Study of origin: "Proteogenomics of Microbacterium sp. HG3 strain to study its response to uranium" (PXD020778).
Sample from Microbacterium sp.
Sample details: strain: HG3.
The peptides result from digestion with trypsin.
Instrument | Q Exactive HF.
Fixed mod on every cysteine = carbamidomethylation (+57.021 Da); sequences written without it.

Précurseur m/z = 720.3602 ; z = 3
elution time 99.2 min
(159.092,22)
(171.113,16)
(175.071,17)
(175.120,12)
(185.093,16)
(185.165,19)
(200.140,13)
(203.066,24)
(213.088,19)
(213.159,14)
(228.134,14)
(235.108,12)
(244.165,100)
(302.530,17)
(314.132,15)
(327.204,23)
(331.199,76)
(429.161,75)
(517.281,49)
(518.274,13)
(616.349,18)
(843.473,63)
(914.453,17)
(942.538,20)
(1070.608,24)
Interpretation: SDFPDTDPTLQVNLVWSPK 90%
Modified residues: none | Calculated monoisotopic mass: 2158.0582 Da | Intensity explained: 86% | Bond coverage: 8 of 18 | Residues whose order the peaks leave open: S1-D2, F3-L10, N13-L14, P18-K19
Assignments:
W immonium 159.09
a2 175.07
internal SP 185.09
internal LV-28 185.17
internal QV-28 200.14
b2 203.07
internal PD 213.09
internal LV 213.16
internal QV 228.13
y2 244.17
internal VNL 327.20
y3 331.20
internal PDTD 429.16
y4 517.28
y5 616.35
y7 843.47
y8 942.54
y9 1070.61